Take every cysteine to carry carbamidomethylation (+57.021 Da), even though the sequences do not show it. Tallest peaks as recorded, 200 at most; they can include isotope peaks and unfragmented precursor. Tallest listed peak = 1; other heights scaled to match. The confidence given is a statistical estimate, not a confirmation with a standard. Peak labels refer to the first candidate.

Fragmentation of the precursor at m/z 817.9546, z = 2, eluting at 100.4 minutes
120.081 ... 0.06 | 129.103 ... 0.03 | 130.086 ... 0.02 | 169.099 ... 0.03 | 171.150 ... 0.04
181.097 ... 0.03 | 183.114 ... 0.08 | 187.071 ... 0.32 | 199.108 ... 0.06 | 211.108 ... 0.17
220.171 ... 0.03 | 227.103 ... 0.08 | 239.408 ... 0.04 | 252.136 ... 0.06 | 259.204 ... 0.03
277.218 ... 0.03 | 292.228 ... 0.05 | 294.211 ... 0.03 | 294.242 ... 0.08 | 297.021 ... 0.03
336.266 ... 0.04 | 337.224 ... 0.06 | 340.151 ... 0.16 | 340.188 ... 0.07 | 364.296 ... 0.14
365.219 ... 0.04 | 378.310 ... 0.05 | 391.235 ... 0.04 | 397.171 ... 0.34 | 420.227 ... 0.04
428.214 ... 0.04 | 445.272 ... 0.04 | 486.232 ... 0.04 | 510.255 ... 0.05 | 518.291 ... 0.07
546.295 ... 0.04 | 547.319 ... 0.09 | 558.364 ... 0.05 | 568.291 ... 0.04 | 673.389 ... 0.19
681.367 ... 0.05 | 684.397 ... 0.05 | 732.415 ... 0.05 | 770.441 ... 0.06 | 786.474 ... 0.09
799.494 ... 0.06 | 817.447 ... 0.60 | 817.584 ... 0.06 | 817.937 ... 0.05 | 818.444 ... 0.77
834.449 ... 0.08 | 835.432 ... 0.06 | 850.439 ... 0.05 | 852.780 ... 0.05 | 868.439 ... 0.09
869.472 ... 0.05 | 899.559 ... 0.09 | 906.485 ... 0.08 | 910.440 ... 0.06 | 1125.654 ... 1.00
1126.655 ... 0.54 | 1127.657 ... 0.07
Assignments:
y1-H2O+	129.103
y1-NH3+	130.086
a2+	183.114
int EG	187.071
int PE-CO	199.108
b2+	211.108
int PE	227.103
b3+	340.151
int LPE	340.188
b4+	397.171
b5+	510.255
y5+	558.364
y6+	673.389
y7+	786.474
y8+	899.559
y10+	1125.654
y10+ M+1	1126.655
y10+ M+2	1127.657
Ranked matches: {"(pyro)-QVEGLPELLDLNLAK": 0.99}
Mods: cyclisation to pyroglutamate on the N-terminus
Chemical formula: C74H123N17O24
Theoretical neutral mass: 1633.8927 Da
Precursor error: +1.2 ppm
Bond coverage: 8 of 14
Source protein: SMC5-SMC6 complex localization factor protein 1 (SLF1, Q9BQI6)
Location: 754-768
Order not fixed by the main ion series: Q1-V2, P6-E7, L11-K15

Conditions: Material from Homo sapiens was analysed. Sample details: strain: U2OS; treatment: hydroxyurea; time: 24 h; extract: His10-SUMO-2 conjugate purification (denaturing). Digestion enzyme: trypsin. Dissociation method: HCD.